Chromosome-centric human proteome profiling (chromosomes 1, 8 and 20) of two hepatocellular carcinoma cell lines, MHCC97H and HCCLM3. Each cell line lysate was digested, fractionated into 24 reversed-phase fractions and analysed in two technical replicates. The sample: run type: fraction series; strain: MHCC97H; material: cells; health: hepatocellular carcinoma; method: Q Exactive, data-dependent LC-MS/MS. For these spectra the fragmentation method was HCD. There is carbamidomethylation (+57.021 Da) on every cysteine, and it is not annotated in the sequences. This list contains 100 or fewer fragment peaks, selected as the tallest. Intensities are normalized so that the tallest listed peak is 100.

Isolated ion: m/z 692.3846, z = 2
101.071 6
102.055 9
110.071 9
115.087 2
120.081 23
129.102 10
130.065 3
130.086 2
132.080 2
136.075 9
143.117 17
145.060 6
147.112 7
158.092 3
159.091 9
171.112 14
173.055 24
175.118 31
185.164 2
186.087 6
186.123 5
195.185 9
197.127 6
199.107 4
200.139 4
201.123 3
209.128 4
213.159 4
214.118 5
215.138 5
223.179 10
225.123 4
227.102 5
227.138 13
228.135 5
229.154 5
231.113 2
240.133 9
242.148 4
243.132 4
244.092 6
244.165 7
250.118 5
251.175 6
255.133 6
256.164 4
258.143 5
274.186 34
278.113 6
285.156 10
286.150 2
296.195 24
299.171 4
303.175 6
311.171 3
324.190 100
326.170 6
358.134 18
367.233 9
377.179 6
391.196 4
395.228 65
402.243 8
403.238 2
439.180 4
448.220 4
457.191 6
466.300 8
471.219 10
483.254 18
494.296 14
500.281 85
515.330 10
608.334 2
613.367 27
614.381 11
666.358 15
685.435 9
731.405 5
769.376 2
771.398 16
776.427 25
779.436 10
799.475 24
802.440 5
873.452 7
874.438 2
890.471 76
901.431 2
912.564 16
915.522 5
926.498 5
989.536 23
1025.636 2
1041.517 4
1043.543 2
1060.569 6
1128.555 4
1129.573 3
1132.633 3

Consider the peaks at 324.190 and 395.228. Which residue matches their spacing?
That is a gap of 71.038, so it matches alanine (A) (residue mass 71.037).

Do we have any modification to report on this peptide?
Yes, namely cyclisation to pyroglutamate on the N-terminus.

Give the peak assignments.
m/z 175.118: y(1)
m/z 274.186: y(2)
m/z 500.281: y(4)
m/z 613.367: y(5)
m/z 776.427: y(6)
m/z 890.471: y(7)
m/z 989.536: y(8)
m/z 1060.569: y(9)
m/z 225.123: b(2)
m/z 324.190: b(3)
m/z 395.228: b(4)
m/z 494.296: b(5)
m/z 608.334: b(6)
m/z 771.398: b(7)
m/z 158.092: y(1)-NH3
m/z 483.254: y(4)-NH3
m/z 873.452: y(7)-NH3
m/z 1043.543: y(9)-NH3
m/z 197.127: a(2)
m/z 296.195: a(3)
m/z 367.233: a(4)
m/z 466.300: a(5)
m/z 143.117: int VA-CO
m/z 171.112: int VA
m/z 185.164: int LV-CO
m/z 186.123: int VN-CO
m/z 199.107: int PE-CO
m/z 213.159: int LV
m/z 214.118: int VN
m/z 227.102: int PE
m/z 250.118: int NY-CO
m/z 278.113: int NY
m/z 285.156: int AVN
m/z 326.170: int PEV
m/z 377.179: int VNY
m/z 391.196: int NYI
m/z 448.220: int AVNY
m/z 101.071: imm. Q
m/z 102.055: imm. E
m/z 136.075: imm. Y

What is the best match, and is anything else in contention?
[-17.0265]-QLVAVNYIPEVR
Confidence: near certain, 99%

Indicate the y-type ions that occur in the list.
y1, y2, y4, y5, y6, y7, y8 and y9.

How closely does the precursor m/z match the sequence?
Computed m/z 692.3852, giving -0.8 ppm error.

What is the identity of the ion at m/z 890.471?
The peak at m/z 890.471 is assigned to y(7), which represents the last 7 residues (NYIPEVR), charge 1+.